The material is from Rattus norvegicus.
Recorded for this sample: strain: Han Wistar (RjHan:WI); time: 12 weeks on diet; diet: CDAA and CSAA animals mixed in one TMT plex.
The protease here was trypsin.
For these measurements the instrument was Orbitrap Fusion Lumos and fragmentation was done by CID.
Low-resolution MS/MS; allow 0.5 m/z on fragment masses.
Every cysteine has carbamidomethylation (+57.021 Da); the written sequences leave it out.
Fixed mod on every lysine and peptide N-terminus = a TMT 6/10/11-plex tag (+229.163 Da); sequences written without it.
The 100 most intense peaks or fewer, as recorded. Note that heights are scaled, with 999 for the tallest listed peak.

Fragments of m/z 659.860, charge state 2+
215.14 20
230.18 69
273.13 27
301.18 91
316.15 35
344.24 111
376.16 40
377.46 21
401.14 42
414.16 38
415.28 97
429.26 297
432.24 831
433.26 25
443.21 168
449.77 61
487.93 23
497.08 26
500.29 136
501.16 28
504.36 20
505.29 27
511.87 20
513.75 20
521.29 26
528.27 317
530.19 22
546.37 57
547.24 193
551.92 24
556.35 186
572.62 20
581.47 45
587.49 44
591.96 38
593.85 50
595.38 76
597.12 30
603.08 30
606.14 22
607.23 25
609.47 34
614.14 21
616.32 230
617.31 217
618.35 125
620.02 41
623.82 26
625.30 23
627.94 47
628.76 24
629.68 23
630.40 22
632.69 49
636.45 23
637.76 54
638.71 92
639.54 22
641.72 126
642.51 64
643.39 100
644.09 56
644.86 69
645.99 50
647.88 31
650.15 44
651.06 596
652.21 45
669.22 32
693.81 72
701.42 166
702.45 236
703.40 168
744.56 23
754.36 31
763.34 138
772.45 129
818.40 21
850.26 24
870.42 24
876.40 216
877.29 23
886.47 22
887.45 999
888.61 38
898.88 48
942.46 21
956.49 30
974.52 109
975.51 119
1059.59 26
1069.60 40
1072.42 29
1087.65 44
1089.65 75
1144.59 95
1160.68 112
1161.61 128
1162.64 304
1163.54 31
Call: NVLSEDSLGR (prob. 99%)
Mods: only the fixed ones
Molecular formula: C52[13C]4H96N15[15N]O20
Matched intensity: 51%
Backbone bonds with an ion: 9 of 9
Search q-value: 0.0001
From protein: C5a anaphylatoxin chemotactic receptor 1 (C5ar1, P97520)
Position in protein: 323-332
Neutral mass: 1317.705 Da
Residues the ladder does not order: none
What each peak is: 215.14 y2-NH3; 316.15 a1; 344.24 b1; 415.28 a2; 432.24 y4; 433.26 y4 13C; 443.21 b2; 528.27 a3; 547.24 y5; 556.35 b3; 625.30 b4-H2O; 643.39 b4; 651.06 parent-H2O++; 754.36 b5-H2O; 763.34 y7; 772.45 b5; 870.42 b6-NH3; 876.40 y8; 877.29 y8 13C; 887.45 b6; 888.61 b6 13C; 956.49 b7-H2O; 974.52 b7; 975.51 y9; 1059.59 a8; 1069.60 b8-H2O; 1087.65 b8; 1144.59 b9